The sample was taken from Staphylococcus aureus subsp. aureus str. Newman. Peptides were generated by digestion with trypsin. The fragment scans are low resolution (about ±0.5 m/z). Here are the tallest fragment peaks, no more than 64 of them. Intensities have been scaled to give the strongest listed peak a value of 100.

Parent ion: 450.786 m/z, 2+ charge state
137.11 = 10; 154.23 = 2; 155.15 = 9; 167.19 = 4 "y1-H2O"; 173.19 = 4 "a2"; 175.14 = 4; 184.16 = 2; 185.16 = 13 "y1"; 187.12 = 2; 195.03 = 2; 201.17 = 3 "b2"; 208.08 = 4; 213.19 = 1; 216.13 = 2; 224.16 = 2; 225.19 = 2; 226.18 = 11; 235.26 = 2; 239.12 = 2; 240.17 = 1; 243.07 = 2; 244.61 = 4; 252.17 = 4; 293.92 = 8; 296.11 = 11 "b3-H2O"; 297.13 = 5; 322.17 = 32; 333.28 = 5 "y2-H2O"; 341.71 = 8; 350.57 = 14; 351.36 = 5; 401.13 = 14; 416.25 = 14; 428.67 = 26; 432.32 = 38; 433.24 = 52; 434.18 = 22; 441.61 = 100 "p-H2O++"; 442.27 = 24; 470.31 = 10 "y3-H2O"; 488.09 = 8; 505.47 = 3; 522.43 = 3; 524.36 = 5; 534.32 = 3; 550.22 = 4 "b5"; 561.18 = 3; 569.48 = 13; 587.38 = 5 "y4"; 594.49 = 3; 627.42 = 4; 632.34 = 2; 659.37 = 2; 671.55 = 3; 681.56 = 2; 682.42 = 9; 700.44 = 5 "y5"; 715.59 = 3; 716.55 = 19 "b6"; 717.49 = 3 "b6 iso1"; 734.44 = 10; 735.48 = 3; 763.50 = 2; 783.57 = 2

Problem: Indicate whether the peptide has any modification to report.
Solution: Yes. To report: a heavy SILAC label on R6 and a heavy SILAC label on R7.

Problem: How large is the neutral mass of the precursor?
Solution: By the relation M = (m/z − 1.00728) × 2, M is 899.557 Da.

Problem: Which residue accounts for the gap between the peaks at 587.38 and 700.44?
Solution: gap=113.06; residue=leucine or isoleucine (L/I); residue mass=113.08

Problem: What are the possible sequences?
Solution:
- VTIVHR(+10)R(+10): 0.99

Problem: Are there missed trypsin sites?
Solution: Zero missed sites.

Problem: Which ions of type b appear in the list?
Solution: b2, b5 and b6.

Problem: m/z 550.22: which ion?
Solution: m/z 550.22: b5, the first 5 residues (VTIVH), charge 1+.